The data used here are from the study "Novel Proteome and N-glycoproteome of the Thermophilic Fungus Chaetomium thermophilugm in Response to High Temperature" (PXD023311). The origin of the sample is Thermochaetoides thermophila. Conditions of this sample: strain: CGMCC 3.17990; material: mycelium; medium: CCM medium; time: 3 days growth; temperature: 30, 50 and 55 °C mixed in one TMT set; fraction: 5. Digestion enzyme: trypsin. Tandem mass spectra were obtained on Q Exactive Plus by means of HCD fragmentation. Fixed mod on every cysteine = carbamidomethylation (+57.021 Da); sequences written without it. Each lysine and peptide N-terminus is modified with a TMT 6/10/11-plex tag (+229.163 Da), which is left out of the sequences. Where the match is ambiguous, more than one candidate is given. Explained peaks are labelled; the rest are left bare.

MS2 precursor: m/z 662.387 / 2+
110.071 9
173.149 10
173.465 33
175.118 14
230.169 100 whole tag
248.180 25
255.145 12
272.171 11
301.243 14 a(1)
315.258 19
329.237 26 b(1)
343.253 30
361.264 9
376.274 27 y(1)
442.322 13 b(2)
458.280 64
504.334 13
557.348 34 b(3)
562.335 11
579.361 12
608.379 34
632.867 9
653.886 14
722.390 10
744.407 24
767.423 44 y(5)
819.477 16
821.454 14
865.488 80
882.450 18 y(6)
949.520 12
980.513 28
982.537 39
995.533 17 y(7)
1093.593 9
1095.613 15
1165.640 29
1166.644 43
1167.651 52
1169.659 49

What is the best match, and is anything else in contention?
VLN[Deamidated]GYGNK - 98%

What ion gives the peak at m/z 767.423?
The peak at m/z 767.423 is y(5): the last 5 residues (GYGNK), charge 1+.

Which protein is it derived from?
BPL/LPL catalytic domain-containing protein (CTHT_0044660, G0S959, Chaetomium thermophilum), residues 71 to 78.

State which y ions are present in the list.
y1, y5, y6 and y7.